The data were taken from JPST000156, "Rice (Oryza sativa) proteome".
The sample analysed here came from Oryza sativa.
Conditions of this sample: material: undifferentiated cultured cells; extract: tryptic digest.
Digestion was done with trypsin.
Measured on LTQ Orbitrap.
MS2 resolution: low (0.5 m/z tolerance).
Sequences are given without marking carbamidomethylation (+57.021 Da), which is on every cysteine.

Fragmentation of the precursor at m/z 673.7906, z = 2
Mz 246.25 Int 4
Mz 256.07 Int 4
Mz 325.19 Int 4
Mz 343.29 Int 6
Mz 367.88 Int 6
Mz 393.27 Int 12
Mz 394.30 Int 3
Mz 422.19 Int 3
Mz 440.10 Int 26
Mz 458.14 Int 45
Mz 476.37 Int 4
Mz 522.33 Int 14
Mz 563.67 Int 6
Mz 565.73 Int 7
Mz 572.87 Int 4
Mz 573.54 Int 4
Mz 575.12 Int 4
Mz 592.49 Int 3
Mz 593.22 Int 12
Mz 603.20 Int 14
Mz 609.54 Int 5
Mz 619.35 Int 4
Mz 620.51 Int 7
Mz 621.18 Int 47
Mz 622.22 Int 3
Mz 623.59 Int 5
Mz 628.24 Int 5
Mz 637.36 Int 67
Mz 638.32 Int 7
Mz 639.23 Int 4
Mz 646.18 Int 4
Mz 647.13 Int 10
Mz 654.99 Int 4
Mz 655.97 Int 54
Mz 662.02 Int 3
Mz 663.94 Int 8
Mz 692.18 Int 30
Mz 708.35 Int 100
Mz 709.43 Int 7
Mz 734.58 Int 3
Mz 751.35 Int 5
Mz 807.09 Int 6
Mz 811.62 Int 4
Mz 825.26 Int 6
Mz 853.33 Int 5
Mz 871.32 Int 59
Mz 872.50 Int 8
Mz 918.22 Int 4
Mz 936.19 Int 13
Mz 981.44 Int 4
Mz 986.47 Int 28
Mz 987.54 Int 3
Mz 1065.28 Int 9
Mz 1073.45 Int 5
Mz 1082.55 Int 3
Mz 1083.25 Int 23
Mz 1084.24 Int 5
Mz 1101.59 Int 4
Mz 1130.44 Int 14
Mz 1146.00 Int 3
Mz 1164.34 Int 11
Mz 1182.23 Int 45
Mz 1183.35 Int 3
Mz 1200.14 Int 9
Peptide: ESGSDYADEFVK (99%)
Modifications: none; Elemental formula: C58H83N13O24; Calculated monoisotopic mass: 1345.5674 Da; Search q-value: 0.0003; Order not fixed by the main ion series: E1-S2, G3-S4, F10-K12
Assigned peaks: 708.35 (y6), 637.36 (y5), 871.32 (y7), 621.18 (b6-H2O), 458.14 (b5-H2O), 692.18 (b7-H2O), 986.47 (y8), 1083.25 (b10-H2O), 522.33 (y4), 1130.44 (y10), 936.19 (b9-H2O), 393.27 (y3), 872.50 (y7 M+1), 638.32 (y5 M+1), 709.43 (y6 M+1), 565.73 (y10++), 825.26 (b8), 1084.24 (b10-H2O M+1), 853.33 (y7-H2O), 639.23 (b6), 256.07 (b3-H2O), 619.35 (y5-H2O), 394.30 (y3 M+1), 622.22 (b6-H2O M+1), 987.54 (y8 M+1)